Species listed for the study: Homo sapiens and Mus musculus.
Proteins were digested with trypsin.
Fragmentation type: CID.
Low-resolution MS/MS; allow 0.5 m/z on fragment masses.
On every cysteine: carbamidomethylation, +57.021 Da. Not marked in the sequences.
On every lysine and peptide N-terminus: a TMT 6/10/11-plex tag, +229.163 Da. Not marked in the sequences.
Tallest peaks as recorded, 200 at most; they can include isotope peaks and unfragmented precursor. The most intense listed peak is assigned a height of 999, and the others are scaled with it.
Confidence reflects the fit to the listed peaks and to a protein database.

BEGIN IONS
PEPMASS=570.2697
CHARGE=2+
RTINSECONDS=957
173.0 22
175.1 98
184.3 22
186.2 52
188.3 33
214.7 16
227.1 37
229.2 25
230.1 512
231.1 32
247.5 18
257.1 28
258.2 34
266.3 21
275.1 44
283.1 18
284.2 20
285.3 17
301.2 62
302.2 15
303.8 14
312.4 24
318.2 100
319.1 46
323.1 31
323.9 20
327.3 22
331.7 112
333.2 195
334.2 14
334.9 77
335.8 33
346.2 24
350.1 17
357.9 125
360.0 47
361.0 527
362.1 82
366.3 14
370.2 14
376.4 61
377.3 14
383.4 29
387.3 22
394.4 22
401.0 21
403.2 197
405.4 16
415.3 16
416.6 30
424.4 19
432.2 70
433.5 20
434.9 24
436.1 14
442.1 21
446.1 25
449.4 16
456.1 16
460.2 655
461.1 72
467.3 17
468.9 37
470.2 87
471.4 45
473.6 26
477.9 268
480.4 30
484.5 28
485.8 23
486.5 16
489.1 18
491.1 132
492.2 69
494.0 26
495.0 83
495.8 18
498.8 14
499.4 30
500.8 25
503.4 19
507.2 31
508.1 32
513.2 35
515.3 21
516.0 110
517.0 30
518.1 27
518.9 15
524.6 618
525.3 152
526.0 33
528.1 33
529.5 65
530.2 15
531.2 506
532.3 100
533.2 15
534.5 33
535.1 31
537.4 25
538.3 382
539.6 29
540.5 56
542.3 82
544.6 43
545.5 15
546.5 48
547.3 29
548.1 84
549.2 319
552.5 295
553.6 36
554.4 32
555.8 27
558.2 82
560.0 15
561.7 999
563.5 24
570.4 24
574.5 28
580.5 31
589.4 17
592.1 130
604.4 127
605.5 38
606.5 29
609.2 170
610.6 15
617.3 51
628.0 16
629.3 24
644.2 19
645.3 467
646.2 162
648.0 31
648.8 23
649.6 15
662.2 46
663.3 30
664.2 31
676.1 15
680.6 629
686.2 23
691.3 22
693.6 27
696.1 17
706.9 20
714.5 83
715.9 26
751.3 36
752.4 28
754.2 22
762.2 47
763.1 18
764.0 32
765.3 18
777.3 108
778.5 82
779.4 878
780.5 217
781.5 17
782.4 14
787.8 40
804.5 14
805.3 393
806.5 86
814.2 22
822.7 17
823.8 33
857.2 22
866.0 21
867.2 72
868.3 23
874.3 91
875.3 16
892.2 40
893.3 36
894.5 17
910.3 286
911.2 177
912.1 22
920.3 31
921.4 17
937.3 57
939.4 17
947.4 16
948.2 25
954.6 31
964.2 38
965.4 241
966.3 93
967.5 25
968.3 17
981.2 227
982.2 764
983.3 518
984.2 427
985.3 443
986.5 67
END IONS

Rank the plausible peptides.
  MVANCCR: very high, 99%

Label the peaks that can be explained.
{"175.1": "y1", "333.2": "a1", "361.0": "b1", "362.1": "b1 iso1", "432.2": "a2", "460.2": "b2", "461.1": "b2 iso1", "495.0": "y3", "513.2": "b3-H2O", "531.2": "b3", "532.3": "b3 iso1", "561.7": "precursor-H2O++", "609.2": "y4", "645.3": "b4", "646.2": "b4 iso1", "762.2": "y6-NH3", "763.1": "y6-NH3 iso1", "777.3": "a5", "779.4": "y6", "780.5": "y6 iso1", "805.3": "b5", "806.5": "b5 iso1", "965.4": "b6", "966.3": "b6 iso1"}

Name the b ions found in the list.
b1, b2, b3, b4, b5 and b6.

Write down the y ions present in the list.
y1, y3, y4 and y6.

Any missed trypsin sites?
The peptide contains none.